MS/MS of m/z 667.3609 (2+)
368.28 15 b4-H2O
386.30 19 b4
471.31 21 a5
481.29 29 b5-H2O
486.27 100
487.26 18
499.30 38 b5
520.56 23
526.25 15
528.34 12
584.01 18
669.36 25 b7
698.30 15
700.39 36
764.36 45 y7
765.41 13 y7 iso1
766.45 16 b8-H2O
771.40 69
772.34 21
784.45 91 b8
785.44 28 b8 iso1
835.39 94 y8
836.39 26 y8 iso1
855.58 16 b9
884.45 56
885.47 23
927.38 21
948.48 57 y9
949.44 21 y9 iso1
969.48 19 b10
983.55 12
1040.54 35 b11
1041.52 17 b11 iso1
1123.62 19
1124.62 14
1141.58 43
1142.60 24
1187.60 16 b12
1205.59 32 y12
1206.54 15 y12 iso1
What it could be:
#1 KGTVIAVDANAM[+15.9949]K	99%
Modifications: oxidation on M12
Precursor mass error: +0.1 ppm
Explained intensity: 56%
Protein: Large ribosomal subunit protein uL24 (rplX, Q6MPB7)
Residues: 22-34
Species: Bdellovibrio bacteriovorus
Observed mass: 1332.707 Da
Order taken from the database: G2-V4

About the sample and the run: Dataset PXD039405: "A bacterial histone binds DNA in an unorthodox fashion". The study tests whether the histone-fold protein Bd0055 is an abundant chromatin component in the predatory bacterium Bdellovibrio bacteriovorus. Label-free proteomics was done on whole cell extracts of attack-phase cells and on sucrose-gradient fractions (soluble top fraction versus nucleoid fraction) to measure protein abundance and nucleoid enrichment. This deposit holds whole cell extract runs and top-fraction runs, each in duplicate. The sample: organism: Bdellovibrio bacteriovorus; material: cells; extract: sucrose gradient top fraction (soluble cytosolic proteins); method: LTQ Orbitrap Velos, CID, 120 min stepped gradient. Digestion: trypsin. These are CID spectra. Fragment masses are of low resolution, good to about 0.5 m/z.